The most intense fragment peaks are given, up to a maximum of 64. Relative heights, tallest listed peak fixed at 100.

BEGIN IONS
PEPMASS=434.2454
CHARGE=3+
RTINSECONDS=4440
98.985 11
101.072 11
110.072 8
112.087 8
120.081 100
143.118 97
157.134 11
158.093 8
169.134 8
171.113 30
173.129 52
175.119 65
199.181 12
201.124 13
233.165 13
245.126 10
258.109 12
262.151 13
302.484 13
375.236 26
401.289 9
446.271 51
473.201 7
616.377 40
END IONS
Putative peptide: NTQEVIGLALSR (99%)
Modifications: none
Elemental formula: C55H97N17O19
Share of listed intensity explained: 38%
Bonds covered: 6 of 11
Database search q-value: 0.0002
Protein: Glycerol kinase (glpK, A0A147EXN0)
Observed mass: 1299.714 Da
Order not fixed by the main ion series: N1-E4, V5-I6, G7-L8
Fragment annotation: 101.072 -> imm Q, 112.087 -> imm R-NH3, 158.093 -> y1-NH3, 175.119 -> y1, 245.126 -> y2-NH3, 262.151 -> y2, 375.236 -> y3, 446.271 -> y4, 473.201 -> b4, 616.377 -> y6

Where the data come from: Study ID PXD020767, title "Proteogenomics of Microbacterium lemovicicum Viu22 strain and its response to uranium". Taxon: Microbacterium sp. LEw-1055. Sample details: strain: Viu22. The sample was digested using trypsin. MS instrument: Q Exactive HF.